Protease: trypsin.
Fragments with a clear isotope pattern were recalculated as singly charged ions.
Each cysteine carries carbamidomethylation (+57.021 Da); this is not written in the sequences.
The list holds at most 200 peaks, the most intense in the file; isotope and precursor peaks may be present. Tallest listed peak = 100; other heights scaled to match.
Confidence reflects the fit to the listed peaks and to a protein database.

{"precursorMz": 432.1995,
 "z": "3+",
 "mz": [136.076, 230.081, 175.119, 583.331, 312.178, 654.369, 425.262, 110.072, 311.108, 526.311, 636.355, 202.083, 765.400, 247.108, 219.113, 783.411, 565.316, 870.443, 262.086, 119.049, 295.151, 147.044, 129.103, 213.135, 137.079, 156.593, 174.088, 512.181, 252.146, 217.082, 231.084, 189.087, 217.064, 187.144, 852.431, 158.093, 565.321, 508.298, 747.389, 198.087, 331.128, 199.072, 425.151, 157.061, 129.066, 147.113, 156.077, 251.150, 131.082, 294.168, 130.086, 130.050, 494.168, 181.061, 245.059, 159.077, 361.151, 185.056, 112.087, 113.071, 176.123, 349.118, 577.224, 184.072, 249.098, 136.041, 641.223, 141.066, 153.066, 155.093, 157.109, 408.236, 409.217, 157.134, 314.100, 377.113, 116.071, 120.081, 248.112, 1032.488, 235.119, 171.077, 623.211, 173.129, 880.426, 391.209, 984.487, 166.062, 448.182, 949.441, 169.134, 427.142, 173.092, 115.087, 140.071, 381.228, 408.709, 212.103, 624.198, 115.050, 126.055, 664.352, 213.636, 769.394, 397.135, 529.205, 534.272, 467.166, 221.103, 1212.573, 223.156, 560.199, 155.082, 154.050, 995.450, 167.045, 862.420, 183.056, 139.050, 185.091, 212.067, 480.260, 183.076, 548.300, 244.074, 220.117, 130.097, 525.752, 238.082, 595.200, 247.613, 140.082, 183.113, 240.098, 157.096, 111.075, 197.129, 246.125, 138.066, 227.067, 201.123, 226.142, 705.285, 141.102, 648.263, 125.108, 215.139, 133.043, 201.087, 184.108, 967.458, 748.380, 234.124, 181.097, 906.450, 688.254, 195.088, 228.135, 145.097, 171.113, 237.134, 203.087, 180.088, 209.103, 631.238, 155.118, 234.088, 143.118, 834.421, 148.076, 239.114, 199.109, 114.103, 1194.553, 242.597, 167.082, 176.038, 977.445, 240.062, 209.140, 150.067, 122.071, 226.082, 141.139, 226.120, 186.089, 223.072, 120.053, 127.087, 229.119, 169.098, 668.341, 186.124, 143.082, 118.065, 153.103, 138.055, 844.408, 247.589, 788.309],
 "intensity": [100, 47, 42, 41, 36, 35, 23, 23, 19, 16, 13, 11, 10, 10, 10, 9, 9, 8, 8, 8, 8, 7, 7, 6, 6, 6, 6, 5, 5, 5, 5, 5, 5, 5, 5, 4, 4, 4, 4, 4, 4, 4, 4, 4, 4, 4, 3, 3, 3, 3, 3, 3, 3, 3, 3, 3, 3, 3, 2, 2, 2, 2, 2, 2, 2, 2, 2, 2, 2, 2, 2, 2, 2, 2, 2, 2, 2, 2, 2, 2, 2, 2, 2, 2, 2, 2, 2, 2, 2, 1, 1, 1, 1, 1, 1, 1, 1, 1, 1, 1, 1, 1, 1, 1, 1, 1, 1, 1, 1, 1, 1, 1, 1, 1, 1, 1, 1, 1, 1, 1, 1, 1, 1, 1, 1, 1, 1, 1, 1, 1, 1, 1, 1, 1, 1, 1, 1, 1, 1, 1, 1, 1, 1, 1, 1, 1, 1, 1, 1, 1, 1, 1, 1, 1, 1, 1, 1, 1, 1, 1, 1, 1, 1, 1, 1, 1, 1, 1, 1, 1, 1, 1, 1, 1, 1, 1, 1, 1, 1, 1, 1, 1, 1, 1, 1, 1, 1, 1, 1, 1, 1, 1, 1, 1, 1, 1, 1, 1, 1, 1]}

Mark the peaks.
y1	175.119
y2	312.178
y2++	156.593
y3	425.262
y3++	213.135
y4	526.311
y5	583.331
y6	654.369
y7	783.411
y8	870.443
y9	984.487
b2	311.108
b3	425.151
b4	512.181
b5	641.223
y1-H2O	157.109
y1-NH3	158.093
y2-H2O	294.168
y2-NH3	295.151
y3-NH3	408.236
y4-H2O	508.298
y5-H2O	565.321
y6-H2O	636.355
y7-H2O	765.400
y8-H2O	852.431
y9-NH3	967.458
b2-CH4SO	247.108
b3-CH4SO	361.151
b4-CH4SO	448.182
b4-H2O	494.168
b5-CH4SO	577.224
b5-H2O	623.211
b5-NH3	624.198
b6-CH4SO	648.263
b7-CH4SO	705.285
internal AG	129.066
internal GT-CO	131.082
internal GT-H2O	141.066
internal GT	159.077
internal EA-CO	173.092
internal NS-CO	174.088
internal EA-H2O	183.076
internal NS-H2O	184.072
internal TL-CO	187.144
internal SE-CO	189.087
internal TL-H2O	197.129
internal SE-H2O	199.072
internal EA	201.087
internal NS	202.083
internal TL	215.139
internal SE	217.082
internal LH-CO	223.156
internal LH	251.150
internal M[Oxidation]N	262.086
internal NSE	331.128
internal M[Oxidation]NS	349.118
internal GTLH	409.217
immonium H	110.072
immonium R-NH3	112.087
immonium Y	136.076
immonium H M+1	111.075
immonium Y M+1	137.079
y2++ M+1	157.096
y1 M+1	176.123
internal NS M+1	203.087
y3++ M+1	213.636
b2-CH4SO M+1	248.112

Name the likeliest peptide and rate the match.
{"YM[Oxidation]NSEAGTLHR": "99%"}

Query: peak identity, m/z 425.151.
m/z 425.151 is due to b3, that is, the first 3 residues (YMN), charge 1+.

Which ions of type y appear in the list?
y1, y2, y3, y4, y5, y6, y7, y8 and y9.

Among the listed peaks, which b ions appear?
b2, b3, b4 and b5.